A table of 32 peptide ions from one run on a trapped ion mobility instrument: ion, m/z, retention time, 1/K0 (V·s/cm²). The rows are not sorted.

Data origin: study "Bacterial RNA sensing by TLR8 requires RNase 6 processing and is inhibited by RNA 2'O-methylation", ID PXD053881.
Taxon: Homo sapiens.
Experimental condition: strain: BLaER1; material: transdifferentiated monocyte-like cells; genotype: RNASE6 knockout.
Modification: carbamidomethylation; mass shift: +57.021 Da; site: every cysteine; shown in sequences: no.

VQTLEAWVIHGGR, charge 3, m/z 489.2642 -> 1/K0 0.823, RT 61.0 min
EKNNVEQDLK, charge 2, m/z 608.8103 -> 1/K0 0.909, RT 7.8 min
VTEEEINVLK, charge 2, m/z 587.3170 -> 1/K0 0.893, RT 40.8 min
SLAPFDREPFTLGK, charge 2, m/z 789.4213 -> 1/K0 1.026, RT 66.7 min
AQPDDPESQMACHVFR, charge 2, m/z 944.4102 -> 1/K0 1.089, RT 44.1 min
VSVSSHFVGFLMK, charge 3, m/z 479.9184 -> 1/K0 0.774, RT 66.1 min
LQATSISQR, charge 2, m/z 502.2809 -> 1/K0 0.840, RT 12.2 min
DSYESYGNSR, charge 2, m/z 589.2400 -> 1/K0 0.879, RT 12.2 min
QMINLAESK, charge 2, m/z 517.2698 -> 1/K0 0.855, RT 28.3 min
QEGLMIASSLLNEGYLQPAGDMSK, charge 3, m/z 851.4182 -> 1/K0 0.960, RT 86.8 min
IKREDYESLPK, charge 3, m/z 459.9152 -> 1/K0 0.754, RT 14.4 min
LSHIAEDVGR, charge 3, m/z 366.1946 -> 1/K0 0.709, RT 12.6 min
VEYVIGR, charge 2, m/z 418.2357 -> 1/K0 0.785, RT 24.2 min
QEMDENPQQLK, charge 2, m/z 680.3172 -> 1/K0 0.959, RT 17.7 min
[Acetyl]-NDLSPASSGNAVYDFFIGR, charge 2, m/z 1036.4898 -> 1/K0 1.171, RT 90.2 min
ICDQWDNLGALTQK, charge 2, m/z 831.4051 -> 1/K0 1.053, RT 67.0 min
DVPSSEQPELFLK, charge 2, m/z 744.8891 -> 1/K0 0.982, RT 63.8 min
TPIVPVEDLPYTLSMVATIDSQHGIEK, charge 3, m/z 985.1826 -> 1/K0 1.179, RT 89.8 min
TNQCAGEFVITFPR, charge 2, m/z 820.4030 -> 1/K0 1.035, RT 71.2 min
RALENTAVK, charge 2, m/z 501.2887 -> 1/K0 0.831, RT 6.5 min
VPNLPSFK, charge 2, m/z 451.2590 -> 1/K0 0.776, RT 47.6 min
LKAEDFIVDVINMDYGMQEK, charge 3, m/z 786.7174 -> 1/K0 0.929, RT 89.1 min
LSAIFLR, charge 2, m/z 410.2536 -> 1/K0 0.767, RT 53.0 min
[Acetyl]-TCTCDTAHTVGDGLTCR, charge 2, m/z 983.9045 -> 1/K0 1.146, RT 28.7 min
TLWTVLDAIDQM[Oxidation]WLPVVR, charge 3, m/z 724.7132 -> 1/K0 0.886, RT 95.2 min
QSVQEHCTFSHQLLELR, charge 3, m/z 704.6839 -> 1/K0 0.930, RT 45.7 min
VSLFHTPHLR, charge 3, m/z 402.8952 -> 1/K0 0.728, RT 34.4 min
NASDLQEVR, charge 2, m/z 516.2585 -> 1/K0 0.843, RT 12.3 min
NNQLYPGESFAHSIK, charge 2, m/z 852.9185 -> 1/K0 1.126, RT 44.1 min
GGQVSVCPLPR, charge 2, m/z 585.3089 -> 1/K0 0.881, RT 30.3 min
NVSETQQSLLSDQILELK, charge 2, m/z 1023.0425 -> 1/K0 1.180, RT 77.5 min
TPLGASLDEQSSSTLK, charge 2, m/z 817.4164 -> 1/K0 1.042, RT 41.5 min